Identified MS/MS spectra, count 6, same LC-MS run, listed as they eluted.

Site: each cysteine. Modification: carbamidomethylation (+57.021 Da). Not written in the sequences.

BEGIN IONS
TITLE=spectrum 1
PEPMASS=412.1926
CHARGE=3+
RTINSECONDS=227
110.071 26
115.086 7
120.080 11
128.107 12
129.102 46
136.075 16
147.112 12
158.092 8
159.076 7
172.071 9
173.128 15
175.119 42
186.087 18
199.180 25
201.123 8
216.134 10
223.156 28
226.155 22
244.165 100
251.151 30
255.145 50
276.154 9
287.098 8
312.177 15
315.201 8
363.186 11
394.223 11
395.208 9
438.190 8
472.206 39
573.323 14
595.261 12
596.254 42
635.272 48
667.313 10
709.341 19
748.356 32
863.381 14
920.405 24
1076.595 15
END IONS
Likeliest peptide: VTNGDLYCHR
How sure: 0.99
Modified residues: only the fixed ones; Error: -0.1 ppm; Intensity explained: 35%; Measured neutral mass: 1233.556 Da
Fragment ions:
175.119 → y(1) +R
312.177 → y(2) +H
472.206 → y(3) +C
635.272 → y(4) +Y
748.356 → y(5) +L
863.381 → y(6) +D
920.405 → y(7) +G
201.123 → b(2) +VT
158.092 → y(1)-17
173.128 → a(2)
287.098 → int(NGD)
110.071 → immonium H
136.075 → immonium Y

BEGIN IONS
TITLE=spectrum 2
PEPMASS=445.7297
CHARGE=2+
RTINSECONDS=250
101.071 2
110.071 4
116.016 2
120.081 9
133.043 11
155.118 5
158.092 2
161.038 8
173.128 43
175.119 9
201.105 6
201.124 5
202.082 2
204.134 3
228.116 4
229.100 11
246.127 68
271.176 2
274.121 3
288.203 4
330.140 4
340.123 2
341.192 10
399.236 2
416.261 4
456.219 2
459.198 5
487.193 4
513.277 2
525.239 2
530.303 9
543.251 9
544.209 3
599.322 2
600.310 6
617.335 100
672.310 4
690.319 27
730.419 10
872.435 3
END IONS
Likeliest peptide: CISNQIR
How sure: 0.99
Modified residues: only the fixed ones; Error: +1.0 ppm; Intensity explained: 70%; Measured neutral mass: 889.445 Da
Fragment ions:
175.119 → y(1) +R
288.203 → y(2) +I
416.261 → y(3) +Q
530.303 → y(4) +N
617.335 → y(5) +S
730.419 → y(6) +I
274.121 → b(2) +CI
158.092 → y(1)-17
271.176 → y(2)-17
399.236 → y(3)-17
513.277 → y(4)-17
599.322 → y(5)-18
600.310 → y(5)-17
133.043 → a(1)
246.127 → a(2)
173.128 → int(IS-28)
201.124 → int(IS)
202.082 → int(SN)
330.140 → int(SNQ)
101.071 → immonium Q

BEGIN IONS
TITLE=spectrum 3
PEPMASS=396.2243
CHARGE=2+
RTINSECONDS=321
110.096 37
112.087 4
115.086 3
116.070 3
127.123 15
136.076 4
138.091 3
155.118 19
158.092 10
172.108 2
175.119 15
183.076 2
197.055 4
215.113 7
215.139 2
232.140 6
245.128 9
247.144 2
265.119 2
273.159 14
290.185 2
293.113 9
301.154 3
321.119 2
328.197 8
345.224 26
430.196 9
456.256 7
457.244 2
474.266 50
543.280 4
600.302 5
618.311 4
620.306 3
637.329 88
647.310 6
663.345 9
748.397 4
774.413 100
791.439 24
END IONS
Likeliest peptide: GIFEIGR
How sure: 0.98
Modified residues: none; Error: +0.4 ppm; Intensity explained: 30%; Measured neutral mass: 790.434 Da
Fragment ions:
175.119 → y(1) +R
232.140 → y(2) +G
345.224 → y(3) +I
474.266 → y(4) +E
158.092 → y(1)-17
215.113 → y(2)-17
328.197 → y(3)-17
456.256 → y(4)-18
457.244 → y(4)-17
290.185 → a(3)
791.439 → prec
112.087 → immonium R-17

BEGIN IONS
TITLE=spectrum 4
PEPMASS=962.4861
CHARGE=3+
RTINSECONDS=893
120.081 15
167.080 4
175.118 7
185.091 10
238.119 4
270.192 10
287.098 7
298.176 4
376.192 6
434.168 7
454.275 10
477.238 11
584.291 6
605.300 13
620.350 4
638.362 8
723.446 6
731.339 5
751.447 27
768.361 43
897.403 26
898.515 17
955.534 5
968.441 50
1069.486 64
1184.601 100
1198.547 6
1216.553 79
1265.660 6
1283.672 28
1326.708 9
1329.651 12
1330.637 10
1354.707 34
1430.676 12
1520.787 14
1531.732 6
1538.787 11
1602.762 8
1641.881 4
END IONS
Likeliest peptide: RLPSPSLFGNDVATTLFTAEYQTSNR
How sure: 0.99
Modified residues: none; Error: +0.3 ppm; Intensity explained: 95%; Measured neutral mass: 2884.436 Da
Fragment ions:
175.118 → y(1) +R
376.192 → y(3) +SN
477.238 → y(4) +T
605.300 → y(5) +Q
768.361 → y(6) +Y
897.403 → y(7) +E
968.441 → y(8) +A
1069.486 → y(9) +T
1216.553 → y(10) +F
1329.651 → y(11) +L
1430.676 → y(12) +T
1531.732 → y(13) +T
1602.762 → y(14) +A
270.192 → b(2) +RL
454.275 → b(4) +PS
638.362 → b(6) +PS
751.447 → b(7) +L
898.515 → b(8) +F
955.534 → b(9) +G
1184.601 → b(11) +ND
1283.672 → b(12) +V
1354.707 → b(13) +A
1198.547 → y(10)-18
620.350 → b(6)-18
584.291 → b(11)-17^2
1265.660 → b(12)-18
1538.787 → b(15)-18
723.446 → a(7)
1326.708 → a(13)
167.080 → int(PS-18)
185.091 → int(PS)
287.098 → int(GND)
298.176 → int(LPS)
434.168 → int(FGND)
120.081 → immonium F

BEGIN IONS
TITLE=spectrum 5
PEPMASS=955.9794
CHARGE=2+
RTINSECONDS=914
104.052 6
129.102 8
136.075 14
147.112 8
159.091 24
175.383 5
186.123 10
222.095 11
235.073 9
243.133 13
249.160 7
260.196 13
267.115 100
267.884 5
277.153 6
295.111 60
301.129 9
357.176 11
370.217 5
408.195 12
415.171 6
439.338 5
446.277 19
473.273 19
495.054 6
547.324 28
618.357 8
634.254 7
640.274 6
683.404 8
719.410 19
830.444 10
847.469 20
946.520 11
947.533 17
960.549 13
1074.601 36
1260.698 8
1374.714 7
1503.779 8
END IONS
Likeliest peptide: MYLENWNIQTATWLK
How sure: 0.99
Modified residues: none; Error: +2.4 ppm; Intensity explained: 79%; Measured neutral mass: 1909.944 Da
Fragment ions:
147.112 → y(1) +K
260.196 → y(2) +L
446.277 → y(3) +W
547.324 → y(4) +T
618.357 → y(5) +A
719.410 → y(6) +T
847.469 → y(7) +Q
960.549 → y(8) +I
1074.601 → y(9) +N
1374.714 → y(11) +NW
1503.779 → y(12) +E
295.111 → b(2) +MY
408.195 → b(3) +L
129.102 → y(1)-18
830.444 → y(7)-17
634.254 → b(5)-17
267.115 → a(2)
243.133 → int(LE)
249.160 → int(YL-28)
277.153 → int(YL)
301.129 → int(NW)
357.176 → int(LEN)
415.171 → int(NWN)
104.052 → immonium M
136.075 → immonium Y
159.091 → immonium W

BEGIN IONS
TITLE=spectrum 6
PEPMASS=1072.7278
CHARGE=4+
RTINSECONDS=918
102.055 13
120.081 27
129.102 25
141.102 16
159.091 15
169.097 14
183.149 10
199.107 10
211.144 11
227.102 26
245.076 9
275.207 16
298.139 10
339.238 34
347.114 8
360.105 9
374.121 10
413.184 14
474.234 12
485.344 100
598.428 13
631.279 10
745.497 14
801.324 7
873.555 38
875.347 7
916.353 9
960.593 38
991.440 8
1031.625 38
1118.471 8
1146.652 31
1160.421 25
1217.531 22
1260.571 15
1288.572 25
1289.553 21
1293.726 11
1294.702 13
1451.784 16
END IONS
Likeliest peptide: APEGFEEDKDGLPEWCLDDEDEEMGTFDASGAFLPLKK
How sure: 0.90
Modified residues: only the fixed ones; Error: -0.1 ppm; Intensity explained: 84%; Measured neutral mass: 4286.882 Da
Fragment ions:
275.207 → y(2) +KK
485.344 → y(4) +PL
598.428 → y(5) +L
745.497 → y(6) +F
873.555 → y(8) +GA
960.593 → y(9) +S
1031.625 → y(10) +A
1146.652 → y(11) +D
1293.726 → y(12) +F
1451.784 → y(14) +GT
169.097 → b(2) +AP
298.139 → b(3) +E
631.279 → b(6) +GFE
875.347 → b(8) +ED
1118.471 → b(10) +KD
1288.572 → b(12) +GL
129.102 → y(1)-18
141.102 → a(2)
1260.571 → a(12)
183.149 → int(LP-28)
199.107 → int(PE-28)
211.144 → int(LP)
227.102 → int(PE)
245.076 → int(ED)
339.238 → int(PLK)
360.105 → int(DDE)
374.121 → int(EED)
413.184 → int(PEW)
801.324 → int(PEWCLD)
102.055 → immonium E
120.081 → immonium F
159.091 → immonium W

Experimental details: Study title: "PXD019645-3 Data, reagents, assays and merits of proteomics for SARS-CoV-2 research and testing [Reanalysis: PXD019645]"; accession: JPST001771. Sample details: material: cells. Proteins were digested with trypsin. Instrument: Orbitrap Fusion Lumos.